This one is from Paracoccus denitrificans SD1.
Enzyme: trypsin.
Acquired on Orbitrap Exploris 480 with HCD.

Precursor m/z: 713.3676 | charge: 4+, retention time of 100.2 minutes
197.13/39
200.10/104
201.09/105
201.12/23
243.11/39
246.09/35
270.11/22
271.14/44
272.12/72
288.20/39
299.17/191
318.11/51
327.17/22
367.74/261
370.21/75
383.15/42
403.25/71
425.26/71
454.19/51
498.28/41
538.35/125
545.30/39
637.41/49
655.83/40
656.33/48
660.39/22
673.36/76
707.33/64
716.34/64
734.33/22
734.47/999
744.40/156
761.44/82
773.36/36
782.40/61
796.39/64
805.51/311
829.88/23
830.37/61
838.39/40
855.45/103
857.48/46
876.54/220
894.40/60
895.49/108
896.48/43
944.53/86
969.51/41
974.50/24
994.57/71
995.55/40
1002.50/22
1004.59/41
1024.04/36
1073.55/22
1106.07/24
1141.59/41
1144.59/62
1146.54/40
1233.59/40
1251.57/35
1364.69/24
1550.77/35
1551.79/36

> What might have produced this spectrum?
AVQAAEAYVFHIWDMNQAAPVLHIR
Est. probability: 99%

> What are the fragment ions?
288.20 is y2; 425.26 is y3; 538.35 is y4; 637.41 is y5; 734.47 is y6; 367.74 is y6++; 805.51 is y7; 403.25 is y7++; 876.54 is y8; 1004.59 is y9; 1364.69 is y12; 1550.77 is y13; 974.50 is y16++; 1024.04 is y17++; 299.17 is b3; 370.21 is b4; 197.13 is int. PV; 200.10 is int. QA; 201.09 is int. AE; 243.11 is int. NQ; 246.09 is int. MN; 271.14 is int. QAA; 272.12 is int. AAE

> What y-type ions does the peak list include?
y2, y3, y4, y5, y6, y7, y8, y9, y12, y13, y16 and y17.

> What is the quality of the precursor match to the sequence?
The expected m/z is 713.3682, making the error -0.8 ppm.

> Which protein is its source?
Protein NO VEIN C-terminal domain-containing protein (Pden_3842, A1B8R4), residues 225 to 249.